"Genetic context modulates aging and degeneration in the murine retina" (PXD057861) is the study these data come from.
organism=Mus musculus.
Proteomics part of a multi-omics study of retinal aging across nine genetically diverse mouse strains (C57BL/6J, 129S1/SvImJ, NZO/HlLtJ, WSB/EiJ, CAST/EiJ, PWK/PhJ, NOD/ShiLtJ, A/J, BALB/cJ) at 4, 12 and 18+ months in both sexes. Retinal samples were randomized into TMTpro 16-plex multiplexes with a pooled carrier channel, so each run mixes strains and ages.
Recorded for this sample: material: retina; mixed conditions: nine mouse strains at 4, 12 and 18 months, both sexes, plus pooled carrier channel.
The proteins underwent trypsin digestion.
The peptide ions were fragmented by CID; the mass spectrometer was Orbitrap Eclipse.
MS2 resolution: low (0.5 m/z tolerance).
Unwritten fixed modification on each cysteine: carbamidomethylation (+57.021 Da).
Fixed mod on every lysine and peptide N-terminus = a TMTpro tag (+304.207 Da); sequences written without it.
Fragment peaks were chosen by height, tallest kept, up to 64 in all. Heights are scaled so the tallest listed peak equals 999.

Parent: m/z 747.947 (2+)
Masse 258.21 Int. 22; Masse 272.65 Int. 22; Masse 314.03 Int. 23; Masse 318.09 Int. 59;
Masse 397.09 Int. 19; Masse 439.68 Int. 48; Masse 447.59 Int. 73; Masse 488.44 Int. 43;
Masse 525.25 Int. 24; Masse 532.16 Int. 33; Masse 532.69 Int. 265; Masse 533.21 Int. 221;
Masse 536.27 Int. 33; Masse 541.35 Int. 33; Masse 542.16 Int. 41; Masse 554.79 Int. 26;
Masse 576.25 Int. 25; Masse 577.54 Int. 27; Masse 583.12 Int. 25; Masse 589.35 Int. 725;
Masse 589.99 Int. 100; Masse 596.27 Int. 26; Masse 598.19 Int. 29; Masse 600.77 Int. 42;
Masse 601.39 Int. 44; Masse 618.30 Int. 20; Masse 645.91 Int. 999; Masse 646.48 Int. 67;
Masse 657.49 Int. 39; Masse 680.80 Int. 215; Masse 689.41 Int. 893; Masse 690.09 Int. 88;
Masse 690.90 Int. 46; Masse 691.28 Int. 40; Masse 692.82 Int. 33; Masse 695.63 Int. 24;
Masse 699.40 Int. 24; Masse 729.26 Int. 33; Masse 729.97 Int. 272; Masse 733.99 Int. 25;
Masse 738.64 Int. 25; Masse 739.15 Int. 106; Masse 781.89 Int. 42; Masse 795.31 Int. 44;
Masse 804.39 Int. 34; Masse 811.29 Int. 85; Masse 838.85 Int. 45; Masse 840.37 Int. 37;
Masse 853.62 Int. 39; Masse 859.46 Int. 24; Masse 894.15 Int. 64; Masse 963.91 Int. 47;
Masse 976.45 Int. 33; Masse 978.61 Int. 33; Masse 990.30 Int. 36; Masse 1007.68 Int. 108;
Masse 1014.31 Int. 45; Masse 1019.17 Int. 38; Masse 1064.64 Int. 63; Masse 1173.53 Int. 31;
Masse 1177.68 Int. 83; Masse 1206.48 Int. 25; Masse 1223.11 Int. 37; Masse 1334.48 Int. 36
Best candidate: TAAFQALGLLSV (0.85); or other (0.15)
PTMs: only the fixed ones; Formula: C63[13C]7H116N14[15N]2O19; Monoisotopic mass: 1493.8778 Da; Matched intensity: 8%; Bond coverage: 4 of 11; Protein's organism: Mus musculus; Peptide ends: one end was not made by the enzyme; Order taken from the database: T1-A6, L10-V12
Identified fragments: 318.09 -> y3+; 488.44 -> y5+; 601.39 -> y6+; 739.15 -> prec-H2O++; 1007.68 -> b7+; 1064.64 -> b8+; 1177.68 -> b9+